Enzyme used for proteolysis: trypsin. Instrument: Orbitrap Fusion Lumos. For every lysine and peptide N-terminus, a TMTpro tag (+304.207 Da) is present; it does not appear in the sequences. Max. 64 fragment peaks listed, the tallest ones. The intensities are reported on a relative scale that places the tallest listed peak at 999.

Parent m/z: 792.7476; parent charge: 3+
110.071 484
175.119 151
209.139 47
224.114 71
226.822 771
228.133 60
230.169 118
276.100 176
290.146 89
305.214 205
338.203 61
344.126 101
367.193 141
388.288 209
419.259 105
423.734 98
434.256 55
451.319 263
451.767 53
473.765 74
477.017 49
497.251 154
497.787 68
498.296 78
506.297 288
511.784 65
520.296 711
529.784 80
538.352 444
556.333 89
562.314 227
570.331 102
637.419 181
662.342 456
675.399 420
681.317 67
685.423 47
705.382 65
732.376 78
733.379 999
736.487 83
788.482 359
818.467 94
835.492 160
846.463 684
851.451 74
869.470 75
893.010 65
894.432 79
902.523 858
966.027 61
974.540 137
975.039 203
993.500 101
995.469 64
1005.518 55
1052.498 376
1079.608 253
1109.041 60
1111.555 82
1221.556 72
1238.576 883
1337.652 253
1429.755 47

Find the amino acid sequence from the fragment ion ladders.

Precursor at m/z 792.7476 and 3+, hence neutral mass 2375.221 Da.

In the y series, reading runs from the C-terminus and begins at water plus a proton (19.018):
y1 175.119: +156.101 = R
y2 290.146: +115.027 = D
y? 681.317: +391.171 = an unresolved gap
y? 894.432: +213.115 = a mass that would fit G + R, or N + V
y? 995.469: +101.037 = T
y? 1052.498: +57.029 = G
y? 1238.576: +186.078 = W
y? 1337.652: +99.076 = V
Last y ion to MH+: 1038.58 = an unresolved gap

b-ion series, N-terminus onward, starting at 1.007 (a proton):
b1 434.256: +433.249 = E with the terminal +304.21
b2 562.314: +128.058 = Q
b3 675.399: +113.085 = L/I
b4 788.482: +113.083 = L/I
b5 902.523: +114.041 = N

Given the precursor mass, the b ion at 902.523 and the y ion at 1337.652 break bonds that are 137.06 apart: H

Putting the steps together: EQLLNHVWGT<gap 213.115><gap 391.171>DR. This is not a full sequence. Leu and Ile weigh the same, so both are written L.

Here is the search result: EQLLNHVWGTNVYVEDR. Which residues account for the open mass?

NV accounts for the 213.115 gap (calc. 213.111).
YVE accounts for the 391.171 gap (calc. 391.174).
Whole peptide: calculated 2375.219 Da, measured 2375.221.

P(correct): 99%
Identified fragments: 175.119: y1; 290.146: y2; 681.317: y5; 894.432: y7; 995.469: y8; 1052.498: y9; 1238.576: y10; 1337.652: y11; 434.256: b1; 562.314: b2; 675.399: b3; 788.482: b4; 902.523: b5; 520.296: b6²⁺; 1221.556: y10-NH3; 511.784: b6-NH3²⁺; 228.133: internal-LN; 110.071: imm. H; 305.214: whole tag
Probable co-eluting peptide: NAGDAIM(ox)QVYDGTKPMDVVSK/4 at m/z 792.68, with 451.319: y1; 538.352: y2; 637.419: y3; 662.342: b4; 733.379: b5; 736.487: y4; 846.463: b6; 993.500: b7; 1079.608: y7